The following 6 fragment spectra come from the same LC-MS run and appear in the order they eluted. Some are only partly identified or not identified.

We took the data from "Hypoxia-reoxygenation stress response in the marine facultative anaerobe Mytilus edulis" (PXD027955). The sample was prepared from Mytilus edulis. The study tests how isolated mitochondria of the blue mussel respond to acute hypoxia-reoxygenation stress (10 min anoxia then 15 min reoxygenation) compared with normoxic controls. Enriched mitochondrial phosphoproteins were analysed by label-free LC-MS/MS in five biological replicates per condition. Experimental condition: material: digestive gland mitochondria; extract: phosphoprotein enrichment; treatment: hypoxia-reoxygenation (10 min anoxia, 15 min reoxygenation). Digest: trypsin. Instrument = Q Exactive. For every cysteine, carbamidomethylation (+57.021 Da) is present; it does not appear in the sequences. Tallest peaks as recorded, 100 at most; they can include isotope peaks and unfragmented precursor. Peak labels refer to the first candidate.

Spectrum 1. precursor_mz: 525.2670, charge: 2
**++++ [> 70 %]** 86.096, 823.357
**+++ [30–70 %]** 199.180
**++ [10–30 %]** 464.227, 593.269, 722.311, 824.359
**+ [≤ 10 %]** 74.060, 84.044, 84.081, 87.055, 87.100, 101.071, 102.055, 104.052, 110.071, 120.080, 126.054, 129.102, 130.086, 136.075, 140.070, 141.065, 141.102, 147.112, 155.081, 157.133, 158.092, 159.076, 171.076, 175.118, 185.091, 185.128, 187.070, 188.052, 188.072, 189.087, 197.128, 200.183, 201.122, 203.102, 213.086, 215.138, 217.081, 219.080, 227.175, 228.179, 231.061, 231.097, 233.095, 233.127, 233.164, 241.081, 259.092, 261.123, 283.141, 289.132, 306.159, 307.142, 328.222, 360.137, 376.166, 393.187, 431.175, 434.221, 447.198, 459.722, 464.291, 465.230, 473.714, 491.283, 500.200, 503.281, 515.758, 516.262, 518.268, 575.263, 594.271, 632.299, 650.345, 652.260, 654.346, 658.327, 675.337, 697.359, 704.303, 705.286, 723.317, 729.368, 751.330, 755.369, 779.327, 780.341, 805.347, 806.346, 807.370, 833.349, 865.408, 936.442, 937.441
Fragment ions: y1 +R (175.118), y2 +M (306.159), y3 +S (393.187), y4 +A (464.227), y5 +E (593.269), y6 +E (722.311), y7 +T (823.357), y8 +I (936.442), b2 +LI (227.175), b3 +T (328.222), y1-NH3 (158.092), y2-NH3 (289.132), y3-NH3 (376.166), y4-NH3 (447.198), y5-H2O (575.263), y6-H2O (704.303), y6-NH3 (705.286), y7-H2O (805.347), y8-H2O++ (459.722), a2 (199.180), parent-H2O++ (516.262), int AS-H2O (141.065), int AS (159.076), int IT-H2O (197.128), int TE-CO (203.102), int TE-H2O (213.086), int IT (215.138), int SM (219.080), int TE (231.097), int EE-H2O (241.081), int EE (259.092), int TEE (360.137), int TEEA (431.175), imm. T (74.060), imm. E-H2O (84.044), imm. L/I (86.096), imm. E (102.055), imm. M (104.052), imm. L/I isotope (87.100), a2 isotope (200.183), b2 isotope (228.179), y4 isotope (465.230), y5 isotope (594.271), y6 isotope (723.317), y7-H2O isotope (806.346), y7 isotope (824.359), y8 isotope (937.441)
Top candidate: LITEEASMR
Certainty: 0.99
Runners-up: -
Mods: none | Organism: Mytilus edulis | Measured neutral mass: 1048.519 Da

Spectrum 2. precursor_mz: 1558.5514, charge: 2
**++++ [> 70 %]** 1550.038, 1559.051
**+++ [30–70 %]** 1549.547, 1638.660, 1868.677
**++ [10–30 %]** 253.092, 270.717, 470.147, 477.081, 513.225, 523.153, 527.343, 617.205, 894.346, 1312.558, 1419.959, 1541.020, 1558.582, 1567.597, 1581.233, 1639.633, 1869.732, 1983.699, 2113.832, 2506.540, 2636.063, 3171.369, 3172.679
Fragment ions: y4 (513.225), y7 +EHD (894.346), y13 (1567.597), y14 +A (1638.660), y16 +DD (1868.677), y17 +D (1983.699), b6 (617.205), b5-H2O (470.147), b25-NH3++ (1419.959), parent-H2O++ (1549.547), int HD (253.092), parent-H2O++ isotope (1550.038)
Top candidate: EGGDEEEEEEDDDAGEEDKDEHDHDEL
Certainty: 0.90
Runners-up: -
Mods: none | Organism: Mytilus edulis | Measured neutral mass: 3115.088 Da

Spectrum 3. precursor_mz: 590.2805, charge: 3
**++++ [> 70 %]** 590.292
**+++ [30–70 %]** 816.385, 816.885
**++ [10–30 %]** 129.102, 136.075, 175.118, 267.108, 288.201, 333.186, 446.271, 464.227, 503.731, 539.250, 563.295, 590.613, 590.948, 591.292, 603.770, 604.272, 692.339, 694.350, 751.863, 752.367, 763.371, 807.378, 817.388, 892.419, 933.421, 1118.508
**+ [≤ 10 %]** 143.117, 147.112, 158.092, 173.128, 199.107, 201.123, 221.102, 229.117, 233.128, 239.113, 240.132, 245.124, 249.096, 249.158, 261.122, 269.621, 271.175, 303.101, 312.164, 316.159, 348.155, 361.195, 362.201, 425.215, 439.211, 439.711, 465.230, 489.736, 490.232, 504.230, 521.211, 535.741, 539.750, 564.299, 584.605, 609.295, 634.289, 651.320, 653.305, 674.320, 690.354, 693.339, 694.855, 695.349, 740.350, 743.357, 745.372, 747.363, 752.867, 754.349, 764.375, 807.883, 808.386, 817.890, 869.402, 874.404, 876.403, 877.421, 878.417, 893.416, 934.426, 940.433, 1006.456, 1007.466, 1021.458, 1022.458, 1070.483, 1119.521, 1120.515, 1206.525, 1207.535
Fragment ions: y1 +R (175.118), y8 (892.419), y13++ (692.339), b9 (877.421), b10 +E (1006.456), y1-NH3 (158.092), y2-NH3 (245.124), y7-H2O (745.372), parent-NH3+++ (584.605), imm. Y (136.075), b9 isotope (878.417), y8 isotope (893.416), b10 isotope (1007.466)
Top candidate: QAADYGIGTETIASESR
Certainty: 0.45
Runners-up: something unlisted - 0.55
Measured neutral mass: 1767.820 Da

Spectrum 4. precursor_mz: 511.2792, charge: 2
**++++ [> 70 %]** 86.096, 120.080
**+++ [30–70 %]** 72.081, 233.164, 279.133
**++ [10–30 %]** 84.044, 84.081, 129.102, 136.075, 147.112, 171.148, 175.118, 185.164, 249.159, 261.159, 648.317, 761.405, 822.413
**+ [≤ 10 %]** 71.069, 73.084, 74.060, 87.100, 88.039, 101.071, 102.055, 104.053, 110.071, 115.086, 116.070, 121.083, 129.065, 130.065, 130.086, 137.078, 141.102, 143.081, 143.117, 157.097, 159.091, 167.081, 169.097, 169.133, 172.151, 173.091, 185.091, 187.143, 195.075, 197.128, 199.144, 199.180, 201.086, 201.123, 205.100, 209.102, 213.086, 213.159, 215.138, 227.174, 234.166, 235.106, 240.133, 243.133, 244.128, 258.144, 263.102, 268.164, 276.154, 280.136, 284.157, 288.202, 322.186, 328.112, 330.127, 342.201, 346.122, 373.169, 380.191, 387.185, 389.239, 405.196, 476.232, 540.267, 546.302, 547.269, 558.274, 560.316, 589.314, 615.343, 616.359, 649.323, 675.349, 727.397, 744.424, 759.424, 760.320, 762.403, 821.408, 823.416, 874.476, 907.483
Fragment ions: y1 +K (147.112), y2 +E (276.154), y3 +E (405.196), y4 +A (476.232), y5 +A (547.269), y6 +T (648.317), y7 +I (761.405), y8 +L (874.476), b2 +FL (261.159), y1-H2O (129.102), y1-NH3 (130.086), y2-H2O (258.144), y3-H2O (387.185), a2 (233.164), int AA-CO (115.086), int AA (143.081), int TA (173.091), int IT-CO (187.143), int IT-H2O (197.128), int LI-CO (199.180), int AE (201.086), int IT (215.138), int LI (227.174), int TAA (244.128), int AEE (330.127), int TAAE (373.169), imm. T (74.060), imm. E-H2O (84.044), imm. K-NH3 (84.081), imm. L/I (86.096), imm. E (102.055), imm. F (120.080), imm. L/I isotope (87.100), imm. F isotope (121.083), a2 isotope (234.166), y6 isotope (649.323), y7 isotope (762.403)
Top candidate: FLITAAEEK
Certainty: 0.99
Runners-up: -
Mods: none | Organism: Mytilus edulis | Measured neutral mass: 1020.544 Da
Likely also present: LYQNLLEK (2+), giving y3 (389.239), y5 (616.359), y6 (744.424), y7 (907.483)

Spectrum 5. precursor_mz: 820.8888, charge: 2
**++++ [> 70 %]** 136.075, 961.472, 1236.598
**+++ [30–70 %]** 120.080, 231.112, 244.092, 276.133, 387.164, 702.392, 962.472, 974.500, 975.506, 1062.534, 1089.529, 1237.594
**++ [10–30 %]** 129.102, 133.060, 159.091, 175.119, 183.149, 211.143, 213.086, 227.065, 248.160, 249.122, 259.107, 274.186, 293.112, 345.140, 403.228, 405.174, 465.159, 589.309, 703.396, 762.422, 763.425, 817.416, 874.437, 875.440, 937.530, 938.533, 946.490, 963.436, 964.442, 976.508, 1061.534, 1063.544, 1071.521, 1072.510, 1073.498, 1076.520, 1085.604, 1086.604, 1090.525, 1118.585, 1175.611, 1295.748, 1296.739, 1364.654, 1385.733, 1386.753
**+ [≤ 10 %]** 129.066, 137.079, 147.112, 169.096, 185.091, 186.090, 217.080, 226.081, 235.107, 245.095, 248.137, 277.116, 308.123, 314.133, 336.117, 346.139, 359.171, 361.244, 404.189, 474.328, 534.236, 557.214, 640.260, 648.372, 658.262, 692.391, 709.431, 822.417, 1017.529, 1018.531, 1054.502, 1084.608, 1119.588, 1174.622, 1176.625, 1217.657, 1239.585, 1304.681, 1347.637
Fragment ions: y1 +R (175.119), y2 +V (274.186), y3 +E (403.228), y4 +W (589.309), y5 +L (702.392), y6 +D (817.416), y7 +G (874.437), y8 +S (961.472), y9 +Q (1089.529), y10 +F (1236.598), y11 +Q (1364.654), b2 +EF (277.116), b3 +Q (405.174), y9-H2O (1071.521), y9-NH3 (1072.510), y11-NH3 (1347.637), b2-H2O (259.107), b3-H2O (387.164), b4-H2O (534.236), a2 (249.122), int FQ-CO (248.137), int FQ (276.133), int QFQ (404.189), imm. F (120.080), imm. W (159.091), y5 isotope (703.396), y7 isotope (875.440), y8 isotope (962.472), y9 isotope (1090.525), y10 isotope (1237.594)
Top candidate: EFQFQSGDLWEVR
Certainty: 0.99
Runners-up: -
Mods: none | Organism: Mytilus edulis | Measured neutral mass: 1639.763 Da

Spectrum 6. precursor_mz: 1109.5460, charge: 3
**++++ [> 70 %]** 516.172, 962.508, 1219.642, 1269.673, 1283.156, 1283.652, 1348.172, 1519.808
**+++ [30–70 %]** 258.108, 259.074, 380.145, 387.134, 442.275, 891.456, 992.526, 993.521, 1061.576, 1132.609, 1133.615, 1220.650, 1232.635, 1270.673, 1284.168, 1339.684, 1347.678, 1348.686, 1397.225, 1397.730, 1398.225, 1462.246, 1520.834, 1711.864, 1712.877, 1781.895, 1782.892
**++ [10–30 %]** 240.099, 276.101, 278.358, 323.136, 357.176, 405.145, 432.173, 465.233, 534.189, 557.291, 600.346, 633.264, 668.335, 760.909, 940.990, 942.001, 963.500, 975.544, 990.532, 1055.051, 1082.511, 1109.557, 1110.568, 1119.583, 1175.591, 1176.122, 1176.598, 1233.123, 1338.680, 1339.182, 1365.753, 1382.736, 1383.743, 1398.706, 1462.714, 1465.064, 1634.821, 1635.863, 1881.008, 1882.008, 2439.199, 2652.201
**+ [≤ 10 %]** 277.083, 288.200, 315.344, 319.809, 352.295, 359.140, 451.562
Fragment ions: y4 (442.275), y6 +GT (600.346), y8 +YQ (891.456), y9 +A (962.508), y10 +V (1061.576), y11 +A (1132.609), y12 +H (1269.673), y13 +L (1382.736), y14 +H (1519.808), y15 +D (1634.821), y16 +F (1781.895), y17 +V (1881.008), y17++ (940.990), y18++ +V (990.532), y19++ +E (1055.051), y22++ +NLQ (1232.635), y23++ +T (1283.156), y24++ +E (1347.678), y25++ +V (1397.225), b2 +EM[+15.9949] (277.083), b3 +Q (405.145), b4 +E (534.189), b5 +V (633.264), y13-NH3 (1365.753), y24-H2O++ (1338.680), b2-H2O (259.074), b3-H2O (387.134), b4-H2O (516.172), int QE-H2O (240.099), int QE (258.108), int M[+15.9949]Q (276.101), int QEV (357.176), y11 isotope (1133.615), y12 isotope (1270.673), y23++ isotope (1283.652), y24-H2O++ isotope (1339.182), y24++ isotope (1348.172), y24++ 2nd isotope (1348.686), y13 isotope (1383.743), y25++ isotope (1397.730), y25++ 2nd isotope (1398.225), y16 isotope (1782.892), y17 isotope (1882.008)
Top candidate: EM[+15.9949]QEVETNLQEVVFDHLHAVAYQGTPLGR
Certainty: 0.99
Runners-up: -
Mods: oxidation on M2 | Measured neutral mass: 3325.616 Da